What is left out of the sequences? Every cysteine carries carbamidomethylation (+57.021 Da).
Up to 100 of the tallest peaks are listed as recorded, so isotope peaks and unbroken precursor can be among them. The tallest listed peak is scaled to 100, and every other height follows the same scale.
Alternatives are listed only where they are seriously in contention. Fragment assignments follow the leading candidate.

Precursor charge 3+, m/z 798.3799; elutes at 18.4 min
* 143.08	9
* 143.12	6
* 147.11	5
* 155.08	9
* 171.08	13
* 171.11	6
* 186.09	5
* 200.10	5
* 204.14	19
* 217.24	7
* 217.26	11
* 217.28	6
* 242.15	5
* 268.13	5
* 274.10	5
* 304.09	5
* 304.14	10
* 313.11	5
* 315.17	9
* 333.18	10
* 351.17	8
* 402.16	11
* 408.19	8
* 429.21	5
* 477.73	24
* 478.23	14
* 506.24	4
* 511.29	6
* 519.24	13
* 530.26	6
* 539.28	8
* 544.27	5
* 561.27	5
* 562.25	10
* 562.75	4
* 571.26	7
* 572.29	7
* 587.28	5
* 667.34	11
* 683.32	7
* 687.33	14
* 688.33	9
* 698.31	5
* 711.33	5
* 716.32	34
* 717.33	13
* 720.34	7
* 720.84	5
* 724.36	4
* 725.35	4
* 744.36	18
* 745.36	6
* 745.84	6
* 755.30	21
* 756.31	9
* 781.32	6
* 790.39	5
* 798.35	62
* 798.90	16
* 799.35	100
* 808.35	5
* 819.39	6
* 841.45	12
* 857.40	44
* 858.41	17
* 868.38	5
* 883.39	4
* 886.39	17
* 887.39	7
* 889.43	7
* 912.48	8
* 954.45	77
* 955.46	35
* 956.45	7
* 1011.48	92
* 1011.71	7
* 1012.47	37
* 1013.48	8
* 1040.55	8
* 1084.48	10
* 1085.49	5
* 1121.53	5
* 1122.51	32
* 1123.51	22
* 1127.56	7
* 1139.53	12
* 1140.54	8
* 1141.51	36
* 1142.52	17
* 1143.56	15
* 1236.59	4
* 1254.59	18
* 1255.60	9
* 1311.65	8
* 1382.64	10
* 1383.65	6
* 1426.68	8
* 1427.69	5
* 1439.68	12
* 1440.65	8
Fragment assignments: 147.11 [y1], 204.14 [y2], 333.18 [y3], 519.24 [y5], 687.33 [y7], 744.36 [y8], 857.40 [y9], 429.21 [y9^2+], 954.45 [y10], 477.73 [y10^2+], 1011.48 [y11], 506.24 [y11^2+], 1139.53 [y12], 274.10 [b3], 402.16 [b5], 530.26 [b6], 587.28 [b7], 716.32 [b8], 886.39 [b10], 1084.48 [b12], 1141.51 [b13], 571.26 [b13^2+], 1254.59 [b14], 1382.64 [b15], 1439.68 [b16], 720.34 [b16^2+], 315.17 [y3-H2O], 1121.53 [y12-H2O], 1122.51 [y12-NH3], 561.27 [y12-H2O^2+], 313.11 [b4-H2O], 698.31 [b8-H2O], 868.38 [b10-H2O], 562.25 [b13-H2O^2+], 1236.59 [b14-H2O], 683.32 [b15-NH3^2+], 711.33 [b16-H2O^2+], 143.08 [P[Oxidation]G-CO internal], 143.12 [GI-CO internal], 155.08 [GP internal], 171.08 [P[Oxidation]G internal], 171.11 [GI internal], 186.09 [QG internal], 242.15 [IQ internal], 268.13 [P[Oxidation]GP internal], 539.28 [P[Oxidation]GPTGI internal], 478.23 [y10^2+ isotope], 562.75 [b13-H2O^2+ isotope], 688.33 [y7 isotope], 717.33 [b8 isotope], 720.84 [b16^2+ isotope], 745.36 [y8 isotope], 858.41 [y9 isotope], 887.39 [b10 isotope], 955.46 [y10 isotope], 956.45 [y10 2nd isotope], 1012.47 [y11 isotope], 1013.48 [y11 2nd isotope], 1085.49 [b12 isotope], 1123.51 [y12-NH3 isotope], 1140.54 [y12 isotope], 1255.60 [b14 isotope], 1383.65 [b15 isotope]
Best match: GDTGAKGEP[Oxidation]GPTGIQGPP[Oxidation]GPAGEEGK, probability 0.75; alternatively none of these, probability 0.25
Observed mass: 2392.118 Da

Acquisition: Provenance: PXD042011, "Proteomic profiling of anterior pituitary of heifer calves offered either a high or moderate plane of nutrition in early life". This one is from Bos taurus. Sample conditions: material: anterior pituitary; time: 21 weeks of age. Enzymatic digestion was performed using trypsin. Run on Q Exactive HF, fragmented with HCD.